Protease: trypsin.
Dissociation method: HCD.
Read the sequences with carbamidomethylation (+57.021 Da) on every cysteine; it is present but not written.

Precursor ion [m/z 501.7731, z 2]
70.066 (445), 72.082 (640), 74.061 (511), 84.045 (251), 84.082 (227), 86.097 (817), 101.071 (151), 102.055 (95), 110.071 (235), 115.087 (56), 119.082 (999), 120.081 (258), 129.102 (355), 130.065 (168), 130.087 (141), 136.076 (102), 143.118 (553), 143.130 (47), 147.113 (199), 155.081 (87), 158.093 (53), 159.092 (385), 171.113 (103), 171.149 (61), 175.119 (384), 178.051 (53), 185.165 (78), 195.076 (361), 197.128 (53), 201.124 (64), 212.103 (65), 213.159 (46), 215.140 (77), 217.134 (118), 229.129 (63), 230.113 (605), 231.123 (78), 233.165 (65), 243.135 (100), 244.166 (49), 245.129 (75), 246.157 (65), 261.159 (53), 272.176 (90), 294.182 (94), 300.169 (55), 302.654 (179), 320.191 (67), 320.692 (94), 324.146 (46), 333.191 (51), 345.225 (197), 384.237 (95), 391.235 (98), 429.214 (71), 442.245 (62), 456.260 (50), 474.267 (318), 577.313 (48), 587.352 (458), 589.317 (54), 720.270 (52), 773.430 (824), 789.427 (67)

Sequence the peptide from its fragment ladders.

Given a precursor m/z of 501.7731 and a charge of 2+, the neutral mass equals 1001.532 Da.

y ladder, read from the C-terminal end, beginning with water plus a proton (19.018):
y1 175.119: +156.101 = R
y2 246.157: +71.038 = A
y3 345.225: +99.068 = V
y4 474.267: +129.042 = E
y5 587.352: +113.085 = L/I
y6 773.430: +186.078 = W
Spacing between the final y ion and MH+: 229.11 = tentatively Q + T, order unknown

Combined: [229.11]WLEVAR. These steps give only the mass of each gap. Any L could be I.

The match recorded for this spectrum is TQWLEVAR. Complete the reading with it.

- TQ: calculated 229.106, observed 229.11
Whole peptide: calculated 1001.529 Da, measured 1001.532.

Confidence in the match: confident, 99%
Fragment annotation:
* 773.430 = y6
* 86.097 = imm. L/I
* 72.082 = imm. V
* 230.113 = b2
* 143.118 = internal VA-28
* 74.061 = a1
* 587.352 = y5
* 159.092 = imm. W
* 175.119 = y1
* 474.267 = y4
* 84.045 = imm. E-18
* 345.225 = y3
* 101.071 = imm. Q
* 171.113 = internal VA
* 243.135 = internal LE
* 102.055 = imm. E
* 294.182 = y5^2+
* 272.176 = internal WL-28
* 215.140 = internal LE-28
* 429.214 = internal WLE
* 246.157 = y2
* 212.103 = b2-18
* 229.129 = y2-17
* 442.245 = y7-18^2+
* 300.169 = internal WL
* 158.093 = y1-17
* 456.260 = y4-18